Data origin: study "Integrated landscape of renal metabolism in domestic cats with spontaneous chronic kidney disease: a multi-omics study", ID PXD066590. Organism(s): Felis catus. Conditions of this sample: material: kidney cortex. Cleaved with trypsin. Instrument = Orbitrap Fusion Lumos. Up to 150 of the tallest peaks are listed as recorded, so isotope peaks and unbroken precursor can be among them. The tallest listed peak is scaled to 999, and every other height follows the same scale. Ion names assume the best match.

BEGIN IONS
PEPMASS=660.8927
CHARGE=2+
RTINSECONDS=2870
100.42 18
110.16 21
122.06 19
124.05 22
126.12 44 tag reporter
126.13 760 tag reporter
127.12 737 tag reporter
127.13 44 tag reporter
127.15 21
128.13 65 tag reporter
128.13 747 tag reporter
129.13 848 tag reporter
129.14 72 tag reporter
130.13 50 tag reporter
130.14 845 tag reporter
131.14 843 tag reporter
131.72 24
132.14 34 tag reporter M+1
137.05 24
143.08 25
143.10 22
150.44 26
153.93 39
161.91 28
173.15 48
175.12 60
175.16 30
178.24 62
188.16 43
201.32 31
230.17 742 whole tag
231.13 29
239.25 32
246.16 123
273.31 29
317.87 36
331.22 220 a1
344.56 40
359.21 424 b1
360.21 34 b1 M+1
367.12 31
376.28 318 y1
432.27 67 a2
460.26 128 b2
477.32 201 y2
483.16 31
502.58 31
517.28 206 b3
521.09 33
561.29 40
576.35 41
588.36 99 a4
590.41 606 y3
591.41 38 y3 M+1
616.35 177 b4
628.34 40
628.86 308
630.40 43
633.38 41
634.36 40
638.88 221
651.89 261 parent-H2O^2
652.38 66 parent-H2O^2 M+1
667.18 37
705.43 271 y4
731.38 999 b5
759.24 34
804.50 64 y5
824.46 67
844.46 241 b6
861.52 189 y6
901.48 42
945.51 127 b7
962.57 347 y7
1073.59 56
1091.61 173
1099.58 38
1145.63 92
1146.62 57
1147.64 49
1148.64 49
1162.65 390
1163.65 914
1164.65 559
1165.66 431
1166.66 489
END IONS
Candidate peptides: {"[+229.1629]-ETGVDLTK[+229.1629]": "99%"}
Modifications: a TMT 6/10/11-plex tag on the N-terminus and a TMT 6/10/11-plex tag on K8
Formula: C52[13C]8H103N11[15N]2O19
Cleavages seen: 7 of 7
Species: Felis catus
Residues the ladder does not order: none